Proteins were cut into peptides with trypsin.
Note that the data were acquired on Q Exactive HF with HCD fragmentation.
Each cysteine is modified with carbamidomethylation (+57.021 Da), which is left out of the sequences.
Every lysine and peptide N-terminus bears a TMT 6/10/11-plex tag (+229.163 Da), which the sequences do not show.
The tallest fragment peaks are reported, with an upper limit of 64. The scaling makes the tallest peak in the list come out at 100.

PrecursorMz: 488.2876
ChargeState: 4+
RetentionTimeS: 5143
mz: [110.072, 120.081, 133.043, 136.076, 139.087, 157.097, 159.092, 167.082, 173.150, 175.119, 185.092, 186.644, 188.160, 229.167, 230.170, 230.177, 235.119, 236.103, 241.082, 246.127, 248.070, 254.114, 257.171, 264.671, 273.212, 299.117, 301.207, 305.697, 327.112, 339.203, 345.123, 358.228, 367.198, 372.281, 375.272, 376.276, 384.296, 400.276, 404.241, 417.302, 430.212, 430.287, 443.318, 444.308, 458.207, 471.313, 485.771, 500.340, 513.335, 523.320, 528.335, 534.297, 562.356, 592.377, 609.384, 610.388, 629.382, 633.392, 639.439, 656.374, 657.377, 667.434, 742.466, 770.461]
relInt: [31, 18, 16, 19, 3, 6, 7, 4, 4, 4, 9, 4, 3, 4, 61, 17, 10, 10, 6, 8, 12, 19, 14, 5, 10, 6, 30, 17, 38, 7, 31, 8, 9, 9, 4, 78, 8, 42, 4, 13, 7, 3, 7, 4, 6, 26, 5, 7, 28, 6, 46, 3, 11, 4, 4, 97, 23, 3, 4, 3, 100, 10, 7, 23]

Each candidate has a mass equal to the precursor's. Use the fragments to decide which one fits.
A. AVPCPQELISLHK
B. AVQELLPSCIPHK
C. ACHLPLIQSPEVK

B. Per candidate, the matched b and y ions number 5 for A, 12 for B and 2 for C.

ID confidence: almost certain
Peaks accounted for: 657.377 (b(4)), 610.388 (y(3)), 376.276 (y(1)), 230.170 (tag ion), 528.335 (b(3)), 400.276 (b(2)), 327.112 (internal PSC-H2O), 110.072 (imm. H), 345.123 (internal PSC), 301.207 (b(1)), 513.335 (y(2)), 629.382 (a(4)), 770.461 (b(5)), 305.697 (y(3)(2+)), 133.043 (imm. C(cam)), 257.171 (y(2)(2+)), 248.070 (internal SC), 235.119 (internal PH), 273.212 (a(1)), 372.281 (a(2)), 185.092 (internal PS), 500.340 (a(3)), 742.466 (a(5)), 157.097 (internal PS-CO), 458.207 (internal LPSC), 485.771 (y(6)(2+)), 167.082 (internal PS-H2O), 592.377 (y(3)-H2O), 534.297 (y(7)(2+))